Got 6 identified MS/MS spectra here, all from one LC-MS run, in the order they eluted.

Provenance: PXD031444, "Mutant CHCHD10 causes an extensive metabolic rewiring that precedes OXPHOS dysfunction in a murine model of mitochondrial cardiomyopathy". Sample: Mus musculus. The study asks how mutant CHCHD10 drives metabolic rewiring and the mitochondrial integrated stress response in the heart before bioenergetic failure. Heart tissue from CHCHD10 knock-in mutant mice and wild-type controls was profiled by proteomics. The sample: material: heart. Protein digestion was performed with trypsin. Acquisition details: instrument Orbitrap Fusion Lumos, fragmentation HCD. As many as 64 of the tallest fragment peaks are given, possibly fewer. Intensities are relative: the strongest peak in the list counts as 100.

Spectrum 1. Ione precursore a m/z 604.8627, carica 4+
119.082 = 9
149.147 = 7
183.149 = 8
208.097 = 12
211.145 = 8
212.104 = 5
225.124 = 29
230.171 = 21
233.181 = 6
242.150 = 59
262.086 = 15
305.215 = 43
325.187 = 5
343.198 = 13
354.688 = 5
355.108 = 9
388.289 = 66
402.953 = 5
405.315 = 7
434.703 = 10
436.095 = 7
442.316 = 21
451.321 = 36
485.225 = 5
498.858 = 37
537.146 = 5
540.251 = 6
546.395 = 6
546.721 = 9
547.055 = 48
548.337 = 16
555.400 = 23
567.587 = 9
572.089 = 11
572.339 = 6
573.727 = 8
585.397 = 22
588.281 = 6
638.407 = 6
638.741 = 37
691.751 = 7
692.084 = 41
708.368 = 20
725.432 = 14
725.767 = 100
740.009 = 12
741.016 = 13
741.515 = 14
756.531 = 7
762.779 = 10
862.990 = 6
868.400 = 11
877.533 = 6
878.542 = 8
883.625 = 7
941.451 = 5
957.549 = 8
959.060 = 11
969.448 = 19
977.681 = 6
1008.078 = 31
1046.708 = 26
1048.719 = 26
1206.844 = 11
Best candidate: LQTC(cam)C(cam)DK(tmtpro)PLLK(tmtpro)K(tmtpro)
Certainty: 99%
Mods: carbamidomethylation on C4, carbamidomethylation on C5, a TMTpro tag on K7, a TMTpro tag on K11 and a TMTpro tag on K12 | Error: +2.2 ppm | Neutral mass: 2415.422 Da
Explained peaks:
y10+++: 725.77
b2: 242.15
y6+++: 547.06
tag ion: 305.22
y9+++: 692.08
y8+++: 638.74
y3++: 498.86
y1: 451.32
b2-NH3: 225.12
y4++: 555.40
y7+++: 585.40
y2++: 442.32
int. C(cam)DK(tmtpro): 708.37
int. DK(tmtpro): 548.34
int. TC(cam): 262.09
b3: 343.20
int. C(cam)C(cam)DK(tmtpro): 868.40
y5: 1206.84
int. PL-CO: 183.15
int. PL: 211.15
y2: 883.63
int. K(tmtpro)PLL: 756.53
int. C(cam)C(cam)D: 436.10
int. LK(tmtpro): 546.40
b3-H2O: 325.19
int. TC(cam)C(cam)D: 537.15
y5+++: 402.95

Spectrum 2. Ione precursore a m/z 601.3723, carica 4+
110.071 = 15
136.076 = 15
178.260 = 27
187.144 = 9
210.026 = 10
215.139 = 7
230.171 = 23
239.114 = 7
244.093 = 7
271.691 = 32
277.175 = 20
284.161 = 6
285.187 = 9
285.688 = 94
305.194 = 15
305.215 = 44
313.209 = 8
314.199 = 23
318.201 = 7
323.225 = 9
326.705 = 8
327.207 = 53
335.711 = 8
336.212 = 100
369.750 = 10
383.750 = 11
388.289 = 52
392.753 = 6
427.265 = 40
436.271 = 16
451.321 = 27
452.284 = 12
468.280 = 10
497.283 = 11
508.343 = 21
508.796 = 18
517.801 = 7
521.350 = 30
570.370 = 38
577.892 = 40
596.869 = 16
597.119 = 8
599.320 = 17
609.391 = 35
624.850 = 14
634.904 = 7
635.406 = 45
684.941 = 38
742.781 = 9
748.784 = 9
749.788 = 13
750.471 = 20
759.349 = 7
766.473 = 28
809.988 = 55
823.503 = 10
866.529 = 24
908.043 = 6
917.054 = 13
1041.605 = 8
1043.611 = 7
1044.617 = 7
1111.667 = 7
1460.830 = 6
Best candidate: K(tmtpro)HTLSYVDIK(tmtpro)TGK(tmtpro)
Certainty: 99%
Mods: a TMTpro tag on K1, a TMTpro tag on K10 and a TMTpro tag on K13 | Error: +3.6 ppm | Neutral mass: 2401.460 Da
Explained peaks:
b3++: 336.21
b2++: 285.69
y9++: 809.99
b3-H2O++: 327.21
y6++: 635.41
tag ion: 305.22
y5++: 577.89
b5-H2O++: 427.27
b2: 570.37
y7++: 684.94
y3: 609.39
y4++: 521.35
y8++: 766.47
y1: 451.32
y10++: 866.53
y2: 508.34
b2-NH3++: 277.18
b6-H2O++: 508.80
precursor-H2O++++: 596.87
b5++: 436.27
immonium H: 110.07
immonium Y: 136.08
b8++: 624.85
y11++: 917.05
b4-H2O++: 383.75
int. TL-CO: 187.14
precursor-NH3++++: 597.12
int. TL: 215.14
int. HT: 239.11
b6++: 517.80
y11-H2O++: 908.04
b4++: 392.75

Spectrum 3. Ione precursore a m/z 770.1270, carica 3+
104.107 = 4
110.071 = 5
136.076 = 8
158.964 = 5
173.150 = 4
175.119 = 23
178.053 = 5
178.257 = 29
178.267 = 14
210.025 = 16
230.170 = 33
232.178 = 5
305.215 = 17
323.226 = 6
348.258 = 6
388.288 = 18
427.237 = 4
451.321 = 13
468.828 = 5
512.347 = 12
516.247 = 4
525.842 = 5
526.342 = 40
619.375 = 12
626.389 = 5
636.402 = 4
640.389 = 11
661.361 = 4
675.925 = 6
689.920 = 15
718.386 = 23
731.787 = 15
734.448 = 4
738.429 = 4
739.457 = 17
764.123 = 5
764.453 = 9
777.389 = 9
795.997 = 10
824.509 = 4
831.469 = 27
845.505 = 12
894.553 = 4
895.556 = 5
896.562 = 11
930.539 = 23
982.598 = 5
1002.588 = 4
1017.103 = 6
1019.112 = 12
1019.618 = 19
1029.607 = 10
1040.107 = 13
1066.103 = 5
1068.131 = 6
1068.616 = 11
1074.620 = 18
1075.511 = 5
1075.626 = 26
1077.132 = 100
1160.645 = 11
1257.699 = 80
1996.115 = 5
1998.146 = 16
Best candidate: DAK(tmtpro)K(tmtpro)PMVVLGSSALQR
Certainty: 99%
Mods: a TMTpro tag on K3 and a TMTpro tag on K4 | Error: -0.1 ppm | Neutral mass: 2307.359 Da
Explained peaks:
y12: 1257.70
b4++: 526.34
y8: 831.47
y1: 175.12
y9: 930.54
y7: 718.39
b8++: 739.46
tag ion: 305.22
b7++: 689.92
y15+++: 731.79
y13++: 845.51
b3: 619.38
b6++: 640.39
y11: 1160.65
b9++: 796.00
y10: 1029.61
precursor-NH3+++: 764.45
precursor-H2O+++: 764.12
int. PMVV: 427.24
b10++: 824.51
y6: 661.36

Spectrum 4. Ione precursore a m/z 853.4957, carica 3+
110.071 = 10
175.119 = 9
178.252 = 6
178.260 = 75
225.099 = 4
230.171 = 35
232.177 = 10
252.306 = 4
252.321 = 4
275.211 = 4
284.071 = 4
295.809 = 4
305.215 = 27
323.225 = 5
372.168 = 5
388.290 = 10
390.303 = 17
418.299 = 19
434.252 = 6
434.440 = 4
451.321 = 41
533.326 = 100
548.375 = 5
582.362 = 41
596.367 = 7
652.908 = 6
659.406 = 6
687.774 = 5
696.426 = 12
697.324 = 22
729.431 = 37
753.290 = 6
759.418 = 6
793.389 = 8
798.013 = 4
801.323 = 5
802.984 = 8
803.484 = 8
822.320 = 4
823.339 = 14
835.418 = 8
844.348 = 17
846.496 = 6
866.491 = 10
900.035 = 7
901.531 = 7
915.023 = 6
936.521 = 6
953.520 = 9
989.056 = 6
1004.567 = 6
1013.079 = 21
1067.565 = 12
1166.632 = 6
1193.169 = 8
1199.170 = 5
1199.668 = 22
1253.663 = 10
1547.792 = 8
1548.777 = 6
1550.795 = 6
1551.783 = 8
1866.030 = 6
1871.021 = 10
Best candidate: (tmtpro)-IDPEK(tmtpro)LSVNSHFMK(tmtpro) with an M+1 precursor
Certainty: 99%
Mods: a TMTpro tag on the N-terminus, a TMTpro tag on K5 and a TMTpro tag on K14 | Neutral mass: 2557.465 Da (M+1 peak)
Explained peaks:
b2: 533.33
y2: 582.36
y1: 451.32
y3: 729.43
tag ion: 305.22
y12++: 1013.08
b1: 418.30
a1: 390.30
y6: 1067.57
b7++: 696.43
y8: 1253.66
immonium H: 110.07
y4: 866.49
y5: 953.52
b9++ M+1: 803.48
b9++: 802.98
y10++: 900.04
b5++: 596.37
y12-NH3++: 1004.57
int. PEK(tmtpro): 659.41
b11++: 915.02
y7: 1166.63
b6++: 652.91
b4: 759.42
b10++: 846.50
int. SHF: 372.17
int. SH: 225.10

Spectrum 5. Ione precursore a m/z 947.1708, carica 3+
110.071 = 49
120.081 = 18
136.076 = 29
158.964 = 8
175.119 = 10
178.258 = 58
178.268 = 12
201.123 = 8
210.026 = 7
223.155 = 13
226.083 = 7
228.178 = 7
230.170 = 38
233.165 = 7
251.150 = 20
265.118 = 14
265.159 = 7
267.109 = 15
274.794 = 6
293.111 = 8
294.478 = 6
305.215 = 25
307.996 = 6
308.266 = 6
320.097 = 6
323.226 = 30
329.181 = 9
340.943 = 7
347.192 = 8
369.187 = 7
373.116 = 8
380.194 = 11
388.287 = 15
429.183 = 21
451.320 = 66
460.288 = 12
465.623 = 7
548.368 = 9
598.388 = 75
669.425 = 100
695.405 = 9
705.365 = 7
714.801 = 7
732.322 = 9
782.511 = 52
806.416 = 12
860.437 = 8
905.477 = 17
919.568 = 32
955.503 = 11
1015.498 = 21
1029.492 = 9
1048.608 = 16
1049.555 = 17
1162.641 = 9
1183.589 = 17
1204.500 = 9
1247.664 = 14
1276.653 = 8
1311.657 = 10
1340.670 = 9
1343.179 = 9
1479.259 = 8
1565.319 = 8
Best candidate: YETEK(tmtpro)NNGAGYFLEHLAFK(tmtpro)
Certainty: 99%
Mods: a TMTpro tag on K5 and a TMTpro tag on K19 | Error: +2.4 ppm | Neutral mass: 2838.491 Da
Explained peaks:
y3: 669.43
y2: 598.39
y1: 451.32
y4: 782.51
immonium H: 110.07
y5: 919.57
immonium Y: 136.08
tag ion: 305.22
int. HL: 251.15
immonium F: 120.08
b7: 1183.59
y6: 1048.61
int. EH: 267.11
a2: 265.12
int. HL-CO: 223.16
y5++: 460.29
b5: 955.50
int. LEH: 380.19
b9: 1311.66
b15++: 1029.49
b2: 293.11

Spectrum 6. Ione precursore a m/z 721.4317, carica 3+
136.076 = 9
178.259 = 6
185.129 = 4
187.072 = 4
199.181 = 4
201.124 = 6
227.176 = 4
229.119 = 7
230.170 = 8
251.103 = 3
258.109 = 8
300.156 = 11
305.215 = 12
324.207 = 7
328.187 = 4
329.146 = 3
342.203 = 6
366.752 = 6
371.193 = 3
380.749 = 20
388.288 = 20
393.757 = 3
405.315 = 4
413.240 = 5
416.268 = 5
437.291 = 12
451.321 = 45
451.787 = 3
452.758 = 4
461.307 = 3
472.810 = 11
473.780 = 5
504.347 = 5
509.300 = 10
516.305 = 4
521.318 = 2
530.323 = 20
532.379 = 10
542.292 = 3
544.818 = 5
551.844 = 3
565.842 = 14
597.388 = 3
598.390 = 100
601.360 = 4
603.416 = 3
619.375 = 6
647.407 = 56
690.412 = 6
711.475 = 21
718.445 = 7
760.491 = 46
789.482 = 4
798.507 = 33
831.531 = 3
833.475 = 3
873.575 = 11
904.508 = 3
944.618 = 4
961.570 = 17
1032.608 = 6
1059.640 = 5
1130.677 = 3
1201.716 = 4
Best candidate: K(tmtpro)VDIIADAAYSIFK(tmtpro)
Certainty: 90%
Not ruled out: (tmtpro)-KVDIIADAAYSIFK(tmtpro) (5%)
Mods: a TMTpro tag on K1 and a TMTpro tag on K14 | Error: +4.1 ppm | Neutral mass: 2161.273 Da
Explained peaks, assuming the first:
y2: 598.39
b3: 647.41
b4: 760.49
y1: 451.32
y4: 798.51
y3: 711.48
b4++: 380.75
b7++: 530.32
y5: 961.57
b8++: 565.84
b5++: 437.29
tag ion: 305.22
int. IAD: 300.16
b5: 873.58
b6++: 472.81
b2: 532.38
immonium Y: 136.08
int. ADA: 258.11
int. DI: 229.12
b3++: 324.21
y6: 1032.61
int. DII: 342.20
int. SI: 201.12
b7: 1059.64
int. DIIA: 413.24
int. VDI: 328.19
b9++: 601.36
int. II-CO: 199.18
int. II: 227.18
a1: 405.32
int. AD: 187.07
b6: 944.62
int. IA: 185.13
b9: 1201.72
b8: 1130.68
int. ADAA: 329.15
int. IADA: 371.19
int. YS: 251.10
b7-H2O++: 521.32